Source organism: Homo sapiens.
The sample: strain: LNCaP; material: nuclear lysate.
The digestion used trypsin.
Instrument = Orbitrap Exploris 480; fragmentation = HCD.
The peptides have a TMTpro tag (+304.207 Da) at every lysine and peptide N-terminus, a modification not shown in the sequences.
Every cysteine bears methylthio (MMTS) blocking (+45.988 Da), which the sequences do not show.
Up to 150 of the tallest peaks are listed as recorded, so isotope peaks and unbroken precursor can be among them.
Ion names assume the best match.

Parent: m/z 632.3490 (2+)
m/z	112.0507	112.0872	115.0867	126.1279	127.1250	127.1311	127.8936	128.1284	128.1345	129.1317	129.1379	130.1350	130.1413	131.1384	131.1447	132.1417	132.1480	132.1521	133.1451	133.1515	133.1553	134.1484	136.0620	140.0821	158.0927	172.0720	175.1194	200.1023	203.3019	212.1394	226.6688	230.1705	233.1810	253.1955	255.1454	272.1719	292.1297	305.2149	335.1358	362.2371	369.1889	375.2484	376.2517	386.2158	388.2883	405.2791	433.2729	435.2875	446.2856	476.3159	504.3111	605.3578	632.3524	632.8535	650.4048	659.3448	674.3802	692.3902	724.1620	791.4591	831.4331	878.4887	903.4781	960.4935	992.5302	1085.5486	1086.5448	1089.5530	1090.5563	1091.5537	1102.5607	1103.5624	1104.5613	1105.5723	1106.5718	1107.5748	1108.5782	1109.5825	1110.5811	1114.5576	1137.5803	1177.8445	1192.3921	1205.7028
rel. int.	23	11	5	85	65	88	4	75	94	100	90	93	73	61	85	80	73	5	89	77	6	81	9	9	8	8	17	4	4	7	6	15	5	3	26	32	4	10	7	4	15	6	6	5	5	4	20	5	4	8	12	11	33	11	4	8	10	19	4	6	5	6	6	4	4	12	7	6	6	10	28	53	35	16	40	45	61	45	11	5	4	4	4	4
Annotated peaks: 175.1194: y(1), 272.1719: y(2), 386.2158: y(3), 659.3448: y(6), 831.4331: y(8), 362.2371: b(1), 433.2729: b(2), 504.3111: b(3), 605.3578: b(4), 692.3902: b(5), 791.4591: b(6), 878.4887: b(7), 992.5302: b(8), 158.0927: y(1)-NH3, 255.1454: y(2)-NH3, 369.1889: y(3)-NH3, 674.3802: b(5)-H2O, 405.2791: a(2), 476.3159: a(3), 632.3524: parent^2, 112.0872: R-NH3 immonium, 305.2149: cleaved tag, 126.1279: reporter, 127.1250: reporter, 127.1311: reporter, 128.1284: reporter, 128.1345: reporter, 129.1317: reporter, 129.1379: reporter, 130.1350: reporter, 130.1413: reporter, 131.1384: reporter, 131.1447: reporter, 132.1417: reporter, 132.1480: reporter, 132.1521: reporter, 133.1451: reporter, 133.1515: reporter, 133.1553: reporter, 134.1484: reporter, 632.8535: parent^2+i
Best match: GAATSVSNPR
Assignment confidence: 99%
PTMs: only the fixed ones; Formula: C46[13C]7H91N15[15N]2O18; Mass error: -5.5 ppm; Matched intensity: 74%; Bonds covered: 9 of 9; Protein: N-acylneuraminate cytidylyltransferase (CMAS, Q8NFW8); Residues: 7-16; Taxon: Homo sapiens; Observed mass: 1262.683 Da; Order not fixed by the main ion series: none